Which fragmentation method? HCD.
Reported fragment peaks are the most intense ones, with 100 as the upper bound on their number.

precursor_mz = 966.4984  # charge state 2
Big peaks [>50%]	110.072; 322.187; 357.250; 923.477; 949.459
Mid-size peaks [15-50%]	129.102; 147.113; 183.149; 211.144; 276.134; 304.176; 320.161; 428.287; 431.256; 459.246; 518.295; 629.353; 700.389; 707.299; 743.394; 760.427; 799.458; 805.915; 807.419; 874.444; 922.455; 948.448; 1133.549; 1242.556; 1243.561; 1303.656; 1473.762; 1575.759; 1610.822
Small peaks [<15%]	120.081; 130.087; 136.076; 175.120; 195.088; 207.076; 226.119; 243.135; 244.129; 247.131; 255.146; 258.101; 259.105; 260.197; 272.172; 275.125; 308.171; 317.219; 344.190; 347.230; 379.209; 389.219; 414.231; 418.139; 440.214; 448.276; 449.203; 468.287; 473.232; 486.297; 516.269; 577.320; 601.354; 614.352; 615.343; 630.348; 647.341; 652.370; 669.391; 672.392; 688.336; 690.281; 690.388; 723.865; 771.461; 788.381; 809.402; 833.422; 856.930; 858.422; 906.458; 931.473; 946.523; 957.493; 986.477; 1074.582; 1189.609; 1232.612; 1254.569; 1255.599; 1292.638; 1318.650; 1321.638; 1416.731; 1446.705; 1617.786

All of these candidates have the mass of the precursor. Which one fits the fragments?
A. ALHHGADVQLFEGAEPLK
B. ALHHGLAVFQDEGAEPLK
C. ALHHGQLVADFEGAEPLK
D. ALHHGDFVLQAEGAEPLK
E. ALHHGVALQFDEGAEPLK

Final answer: B, ALHHGLAVFQDEGAEPLK.

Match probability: 0.99
Assigned peaks:
immonium H	110.07
immonium F	120.08
y1-H2O	129.10
y1-NH3	130.09
y1	147.11
int PL-CO	183.15
int HG	195.09
int PL	211.14
int HH-CO	247.13
y2	260.20
int HH	275.13
int FQ	276.13
b3-H2O	304.18
int HGL	308.17
b3	322.19
y3	357.25
int HGLA	379.21
b4	459.25
y4-H2O	468.29
y4	486.30
b5	516.27
a6	601.35
y6	614.35
b6	629.35
a7	672.39
b13++	688.34
b7	700.39
b14++	723.87
y7	743.39
a8	771.46
b15++	788.38
b8	799.46
y15++	805.92
y8	858.42
y16++	874.44
b9	946.52
precursor-H2O++	957.49
y9	986.48
b10	1074.58
y10	1133.55
b11	1189.61
y11	1232.61
y12	1303.66
b12	1318.65
y13	1416.73
b14	1446.71
y14	1473.76
b15	1575.76
y15	1610.82